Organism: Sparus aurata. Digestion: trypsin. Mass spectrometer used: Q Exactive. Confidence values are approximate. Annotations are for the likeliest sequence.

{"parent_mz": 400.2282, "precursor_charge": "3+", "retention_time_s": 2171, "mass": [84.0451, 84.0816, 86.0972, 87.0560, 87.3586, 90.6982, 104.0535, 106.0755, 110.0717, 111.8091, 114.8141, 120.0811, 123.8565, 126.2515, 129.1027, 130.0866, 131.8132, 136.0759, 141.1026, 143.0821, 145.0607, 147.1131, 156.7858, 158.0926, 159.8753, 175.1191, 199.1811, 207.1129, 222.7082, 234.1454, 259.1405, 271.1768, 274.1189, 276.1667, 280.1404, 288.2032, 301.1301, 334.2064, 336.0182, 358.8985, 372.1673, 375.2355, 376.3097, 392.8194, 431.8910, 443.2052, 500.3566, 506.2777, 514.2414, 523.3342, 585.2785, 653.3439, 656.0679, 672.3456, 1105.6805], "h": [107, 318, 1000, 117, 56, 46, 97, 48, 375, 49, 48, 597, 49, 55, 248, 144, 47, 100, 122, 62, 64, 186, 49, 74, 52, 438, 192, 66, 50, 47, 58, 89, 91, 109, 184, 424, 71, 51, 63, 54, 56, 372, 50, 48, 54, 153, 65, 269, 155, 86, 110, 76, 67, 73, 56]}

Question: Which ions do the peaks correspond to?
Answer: 175.1191 -> y1; 288.2032 -> y2; 500.3566 -> y4; 143.0821 -> b2; 280.1404 -> b3; 443.2052 -> b4; 514.2414 -> b5; 585.2785 -> b6; 158.0926 -> y1-NH3; 271.1768 -> y2-NH3; 301.1301 -> HY internal; 372.1673 -> AHY internal; 86.0972 -> immonium L/I; 87.0560 -> immonium N; 110.0717 -> immonium H; 136.0759 -> immonium Y

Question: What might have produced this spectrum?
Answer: AAHYAANVIIR
Conf.: 0.99

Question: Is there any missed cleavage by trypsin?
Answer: No.